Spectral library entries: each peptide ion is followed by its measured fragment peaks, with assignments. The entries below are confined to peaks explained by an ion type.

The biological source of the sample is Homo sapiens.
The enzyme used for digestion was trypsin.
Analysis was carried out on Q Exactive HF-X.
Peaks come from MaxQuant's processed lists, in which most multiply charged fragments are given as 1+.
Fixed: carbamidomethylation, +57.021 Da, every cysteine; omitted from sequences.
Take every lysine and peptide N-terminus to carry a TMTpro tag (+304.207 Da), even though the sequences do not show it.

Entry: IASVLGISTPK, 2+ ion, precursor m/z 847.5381
[
240.1342, 25 (internal ASV-H2O)
258.1453, 17 (internal ASV)
305.2141, 281 (whole tag)
390.3040, 192 (a1)
418.2991, 444 (b1)
451.3207, 203 (y1)
461.3423, 18 (a2)
489.3366, 218 (b2)
548.3743, 1000 (y2)
558.3586, 60 (b3-H2O)
576.3693, 317 (b3)
631.4116, 21 (y3-H2O)
647.4426, 102 (a4)
649.4224, 118 (y3)
657.4271, 126 (b4-H2O)
675.4380, 327 (b4)
718.4441, 25 (y4-H2O)
736.4543, 233 (y4)
760.5269, 18 (a5)
788.5220, 271 (b5)
845.5435, 383 (b6)
849.5385, 35 (y5)
906.5597, 171 (y6)
930.6340, 61 (a7)
958.6277, 210 (b7)
1019.6441, 100 (y7)
1027.6493, 65 (b8-H2O)
1045.6610, 99 (b8)
1118.7135, 24 (y8)
1128.6968, 91 (b9-H2O)
1146.7129, 27 (b9)
1205.7452, 39 (y9)
1276.7855, 49 (y10)
1694.0746, 210 (precursor)
]
Est. probability: 99%

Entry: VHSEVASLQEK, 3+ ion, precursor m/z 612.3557
[
110.0717, 165 (imm H)
159.0764, 18 (internal AS)
173.1286, 63 (internal SL-CO)
183.1129, 15 (internal SL-H2O)
189.0870, 12 (internal SE-CO)
199.0716, 19 (internal SE-H2O)
201.1235, 29 (internal SL)
217.0820, 52 (internal SE)
225.0984, 19 (internal HS)
242.1499, 18 (internal LQ)
298.1400, 14 (internal SEV-H2O)
305.2139, 66 (whole tag)
316.1502, 27 (internal SEV)
354.1408, 13 (internal HSE)
376.2879, 50 (a1)
404.2831, 272 (b1)
451.3204, 278 (y1)
453.2088, 11 (internal HSEV)
513.3471, 88 (a2)
541.3423, 418 (b2)
562.3527, 59 (y2-H2O)
580.3636, 245 (y2)
610.3636, 234 (b3-H2O)
628.3741, 337 (b3)
690.4119, 93 (y3-H2O)
691.3953, 126 (y3-NH3)
708.4222, 134 (y3)
729.4219, 209 (a4)
739.4063, 411 (b4-H2O)
757.4166, 1000 (b4)
821.5060, 44 (y4)
828.4901, 202 (a5)
838.4751, 80 (b5-H2O)
856.4855, 379 (b5)
908.5390, 57 (y5)
909.5121, 39 (b6-H2O)
927.5230, 156 (b6)
979.5757, 27 (y6)
986.5607, 16 (a7)
996.5443, 272 (b7-H2O)
1014.5552, 52 (b7)
]
Est. probability: 99%

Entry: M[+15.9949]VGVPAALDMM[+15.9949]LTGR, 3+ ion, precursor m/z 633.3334
[
158.0925, 81 (y1-NH3)
175.1192, 221 (y1)
232.1405, 121 (y2)
240.1344, 537 (internal PAA)
305.2138, 171 (whole tag)
333.1876, 82 (y3)
446.2723, 128 (y4)
452.2511, 613 (b1)
468.2465, 119 (internal PAALD)
529.3101, 101 (y5-CH4SO)
544.3422, 443 (b3-CH4SO)
551.3181, 156 (b2)
593.3098, 62 (y5)
608.3409, 1000 (b3)
643.4109, 318 (b4-CH4SO)
660.3503, 504 (y6-CH4SO)
679.4144, 336 (a4)
707.4091, 837 (b4)
724.3479, 209 (y6)
775.3774, 537 (y7-CH4SO)
839.3752, 265 (y7)
888.4611, 330 (y8-CH4SO)
952.4588, 115 (y8)
959.4996, 452 (y9-CH4SO)
1023.4963, 156 (y9)
1030.5359, 326 (y10-CH4SO)
1094.5305, 130 (y10)
1127.5876, 622 (y11-CH4SO)
1191.5857, 104 (y11)
]
Est. probability: 85%
Also possible: M[+15.9949]VGVPAALDM[+15.9949]MLTGR - 15%

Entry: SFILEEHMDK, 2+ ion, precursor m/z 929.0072
[
110.0717, 235 (imm H)
120.0811, 80 (imm F)
305.2142, 352 (whole tag)
364.2531, 43 (a1)
392.2466, 181 (b1)
451.3203, 1000 (y1)
511.3235, 45 (a2)
539.3153, 277 (b2)
566.3489, 191 (y2)
624.4082, 80 (a3)
652.3999, 251 (b3)
697.3901, 167 (y3)
765.4839, 183 (b4)
834.4472, 284 (y4)
894.5260, 103 (b5)
963.4974, 40 (y5)
1023.5707, 259 (b6)
1092.5400, 92 (y6)
1160.6317, 139 (b7)
1291.6783, 70 (b8)
]
Est. probability: 99%

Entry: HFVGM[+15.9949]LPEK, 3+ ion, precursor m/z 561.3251
[
110.0717, 155 (imm H)
120.0811, 646 (imm F)
199.1080, 77 (internal PE-CO)
205.0643, 84 (internal GM[+15.9949])
219.1488, 20 (internal FV-CO)
221.6403, 159 (b1 2+)
227.1028, 30 (internal PE)
247.1444, 14 (internal FV)
304.1319, 18 (internal VGM[+15.9949])
304.1657, 27 (internal FVG)
305.2141, 110 (whole tag)
330.2062, 17 (y3-H2O 2+)
414.2788, 138 (a1)
442.2738, 803 (b1)
451.3204, 338 (y1)
580.3636, 220 (y2)
589.3423, 591 (b2)
659.4052, 14 (y3-H2O)
660.4154, 204 (a3)
677.4161, 634 (y3)
688.4110, 194 (b3)
745.4323, 1000 (b4)
790.5015, 32 (y4)
828.4689, 142 (b5-CH4SO)
892.4680, 246 (b5)
930.5593, 14 (y6-CH4SO)
941.5513, 10 (b6-CH4SO)
]
Est. probability: 99%